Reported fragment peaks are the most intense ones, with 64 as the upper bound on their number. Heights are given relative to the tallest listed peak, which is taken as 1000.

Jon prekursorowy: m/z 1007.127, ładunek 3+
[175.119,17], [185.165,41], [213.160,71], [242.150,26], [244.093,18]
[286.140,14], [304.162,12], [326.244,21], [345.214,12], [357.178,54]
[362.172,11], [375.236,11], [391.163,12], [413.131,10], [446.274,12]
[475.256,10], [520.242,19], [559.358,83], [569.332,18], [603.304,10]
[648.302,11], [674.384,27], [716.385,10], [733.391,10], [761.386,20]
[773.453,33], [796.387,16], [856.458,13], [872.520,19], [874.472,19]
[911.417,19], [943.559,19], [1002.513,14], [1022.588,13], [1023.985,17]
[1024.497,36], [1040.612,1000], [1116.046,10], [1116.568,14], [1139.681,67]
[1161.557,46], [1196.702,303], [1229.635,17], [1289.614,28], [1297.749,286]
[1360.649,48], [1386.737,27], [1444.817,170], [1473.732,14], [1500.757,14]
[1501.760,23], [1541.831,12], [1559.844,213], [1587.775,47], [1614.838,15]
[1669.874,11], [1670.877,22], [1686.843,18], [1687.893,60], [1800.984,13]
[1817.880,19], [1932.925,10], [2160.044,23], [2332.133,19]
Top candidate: EGEDEQTAINDMVNLAQHLDELSYER
Certainty: probable
PTMs: none; Chemical formula: C125H195N35O50S; Share of listed intensity explained: 12%; Backbone bonds with an ion: 17 of 25; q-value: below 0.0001; Measured neutral mass: 3018.359 Da; Residues the ladder does not order: E1-Q6, E21-Y24
Peak annotations: y1 175.119, y2 304.162, b4-H2O 413.131, y6 796.387, y7 911.417, y17 2+ 1023.985, y8 1024.497, y19 2+ 1116.046, y9 1161.557, y10 1289.614, y11 1360.649, y12 1473.732, y13 1587.775, y14 1686.843, y15 1817.880, y16 1932.925, y18 2160.044, y20 2332.133
Apparently also in the isolation window: VILQDFTGVPAVVDLASLR [z=2] - b2 213.160, b3 326.244, y3 375.236, y4 446.274, y5 559.358, b5 569.332, y6 674.384, y7 773.453, y8 872.520, b8 874.472, y9 943.559, y10 1040.612, y11 1139.681, y12 1196.702, y13 1297.749, y14 1444.817, y15 1559.844, y17 1800.984

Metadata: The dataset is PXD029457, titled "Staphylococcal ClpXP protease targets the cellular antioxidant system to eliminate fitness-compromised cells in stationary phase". Sample from Staphylococcus aureus. The digesting enzyme was trypsin. What were the spectra measured on? Orbitrap Fusion Lumos.